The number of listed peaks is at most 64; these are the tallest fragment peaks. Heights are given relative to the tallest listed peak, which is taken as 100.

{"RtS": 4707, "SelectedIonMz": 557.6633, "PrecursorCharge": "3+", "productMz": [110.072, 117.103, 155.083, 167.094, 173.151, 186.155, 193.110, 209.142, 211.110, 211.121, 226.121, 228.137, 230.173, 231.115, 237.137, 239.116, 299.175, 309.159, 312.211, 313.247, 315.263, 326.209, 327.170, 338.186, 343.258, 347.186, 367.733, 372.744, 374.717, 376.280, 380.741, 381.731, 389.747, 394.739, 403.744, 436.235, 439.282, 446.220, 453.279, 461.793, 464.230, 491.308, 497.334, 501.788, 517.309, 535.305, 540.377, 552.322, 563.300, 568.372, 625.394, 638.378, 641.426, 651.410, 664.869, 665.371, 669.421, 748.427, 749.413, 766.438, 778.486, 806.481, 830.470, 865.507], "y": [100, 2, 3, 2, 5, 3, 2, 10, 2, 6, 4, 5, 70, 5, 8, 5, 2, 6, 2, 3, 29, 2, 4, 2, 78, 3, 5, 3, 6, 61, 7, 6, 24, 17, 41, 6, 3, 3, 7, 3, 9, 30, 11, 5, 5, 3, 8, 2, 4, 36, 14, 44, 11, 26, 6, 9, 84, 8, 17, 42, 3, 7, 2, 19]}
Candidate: [TMT6plex]-IPGATHVQFDK[TMT6plex]
Reliability: 99%
Chemical formula: C71[13C]8H125N17[15N]2O20; Backbone bonds with an ion: 9 of 10; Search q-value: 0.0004; Protein match: Carbon monoxide dehydrogenase (Dhaf_3792, B8FRP8); Position in protein: 359-369; Protein's organism: Desulfitobacterium hafniense; Measured neutral mass: 1669.968 Da
What each peak is:
H immonium	110.072
int PG	155.083
int HV-CO	209.142
int TH-CO	211.121
int PGA	226.121
int VQ	228.137
whole tag	230.173
int HV	237.137
int TH	239.116
a1	315.263
int PGAT	327.170
int THV	338.186
b1	343.258
y4-H2O 2+	374.717
y1	376.280
b6-H2O 2+	394.739
b6 2+	403.744
b7 2+	453.279
int PGATH	464.230
y2	491.308
b3	497.334
y6 2+	501.788
b8 2+	517.309
a4	540.377
int PGATHV	563.300
b4	568.372
y3	638.378
a5	641.426
b5-H2O	651.410
y10 2+	664.869
y10 2+ isotope	665.371
b5	669.421
y4-H2O	748.427
y4-NH3	749.413
y4	766.438
a6	778.486
b6	806.481
y5	865.507

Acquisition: The analysed material came from Desulfitobacterium hafniense DCB-2. Sample details: strain: DCB-2; material: cells; extract: OFF-Gel peptide fraction; fraction: 09. Digestion: trypsin. For these measurements the instrument was Orbitrap Fusion Lumos and fragmentation was done by HCD.